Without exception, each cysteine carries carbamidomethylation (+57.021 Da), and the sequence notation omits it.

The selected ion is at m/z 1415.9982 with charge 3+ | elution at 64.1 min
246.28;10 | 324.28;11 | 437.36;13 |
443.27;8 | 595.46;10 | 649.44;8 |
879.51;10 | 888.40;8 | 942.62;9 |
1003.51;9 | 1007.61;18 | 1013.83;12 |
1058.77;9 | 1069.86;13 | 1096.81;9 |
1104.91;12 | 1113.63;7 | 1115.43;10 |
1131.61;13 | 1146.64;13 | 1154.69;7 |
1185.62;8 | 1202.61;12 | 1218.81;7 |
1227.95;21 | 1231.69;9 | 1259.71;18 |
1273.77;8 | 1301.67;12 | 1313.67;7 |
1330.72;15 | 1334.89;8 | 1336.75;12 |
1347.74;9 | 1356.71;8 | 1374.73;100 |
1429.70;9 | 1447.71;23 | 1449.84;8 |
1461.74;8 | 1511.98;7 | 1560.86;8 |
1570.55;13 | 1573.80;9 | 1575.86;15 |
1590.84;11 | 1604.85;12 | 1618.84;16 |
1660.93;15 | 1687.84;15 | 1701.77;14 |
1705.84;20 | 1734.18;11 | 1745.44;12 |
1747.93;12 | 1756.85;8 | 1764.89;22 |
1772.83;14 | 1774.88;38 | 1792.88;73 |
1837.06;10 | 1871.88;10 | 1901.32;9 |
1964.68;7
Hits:
1. TSEDAFEPLRIDPFSSPPELPDVMKPQDSSSSANEQAVQ | 0.90
Formula: C182H281N47O68S
Calculated mass: 4244.9696 Da
Share of listed intensity explained: 59%
Cleavages seen: 15 of 38
Source protein: Elongin-B (ELOB, A0A6J0V3Z4)
Taxon: Pogona vitticeps
Stretches of unproven order: T1-E7, P8-R10, P13-F14, P17-E19, P21-M24, P26-D28, S29-N34, Q36-A37, V38-Q39
Matched peaks: y2+ (246.28), y14+ (1447.71), y15+ (1575.86), y23++ (1227.95), y32++ (1734.18), b10+ (1146.64), b11+ (1259.71), b12+ (1374.73), b14+ (1618.84), b15+ (1705.84), b16+ (1792.88), b19++ (1058.77), b20++ (1115.43), b28++ (1570.55), b34++ (1837.06), b35++ (1901.32), y10-NH3+ (1003.51), y14-H2O+ (1429.70), y23-H2O++ (1218.81), b12-H2O+ (1356.71), b15-H2O+ (1687.84), b16-H2O+ (1774.88), b21-H2O++ (1154.69), b29-H2O++ (1604.85), a11+ (1231.69), a14+ (1590.84), a16+ (1764.89), y34++ or b17-H2O+ (1871.88)

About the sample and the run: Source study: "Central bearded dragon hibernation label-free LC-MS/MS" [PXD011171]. The sample analysed here came from Pogona vitticeps. Proteolysis was carried out with trypsin. The peptides were measured on Orbitrap Fusion Lumos. The fragment scans are low resolution (about ±0.5 m/z).